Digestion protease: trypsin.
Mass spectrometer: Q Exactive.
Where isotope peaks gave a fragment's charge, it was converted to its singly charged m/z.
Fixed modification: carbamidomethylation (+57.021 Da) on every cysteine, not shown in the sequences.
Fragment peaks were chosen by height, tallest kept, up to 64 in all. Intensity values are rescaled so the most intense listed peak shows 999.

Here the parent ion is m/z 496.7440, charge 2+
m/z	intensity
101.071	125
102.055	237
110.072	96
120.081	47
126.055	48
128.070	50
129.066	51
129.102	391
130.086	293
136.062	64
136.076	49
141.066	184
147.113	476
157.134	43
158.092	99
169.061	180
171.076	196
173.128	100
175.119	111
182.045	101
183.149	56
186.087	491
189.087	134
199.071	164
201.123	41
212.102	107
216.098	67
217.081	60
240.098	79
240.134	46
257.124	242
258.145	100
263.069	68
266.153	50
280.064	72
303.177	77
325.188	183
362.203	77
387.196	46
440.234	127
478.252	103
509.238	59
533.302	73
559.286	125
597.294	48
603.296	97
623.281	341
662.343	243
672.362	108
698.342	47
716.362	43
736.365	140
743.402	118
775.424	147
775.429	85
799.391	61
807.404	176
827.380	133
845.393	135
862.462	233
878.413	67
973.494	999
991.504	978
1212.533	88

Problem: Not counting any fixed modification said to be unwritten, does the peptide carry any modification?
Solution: Yes. To be listed: oxidation on M6.

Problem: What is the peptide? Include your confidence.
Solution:
1. ANALNM[+15.9949]SQK	secure, 99%

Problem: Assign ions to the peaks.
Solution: 147.113 is y_1, 362.203 is y_3, 509.238 is y_4, 623.281 is y_5, 736.365 is y_6, 807.404 is y_7, 186.087 is b_2, 257.124 is b_3, 129.102 is y_1-H2O, 130.086 is y_1-NH3, 258.145 is y_2-NH3, 559.286 is y_5-CH4SO, 672.362 is y_6-CH4SO, 743.402 is y_7-CH4SO, 169.061 is b_2-NH3, 240.098 is b_3-NH3, 158.092 is a_2, 101.071 is imm. Q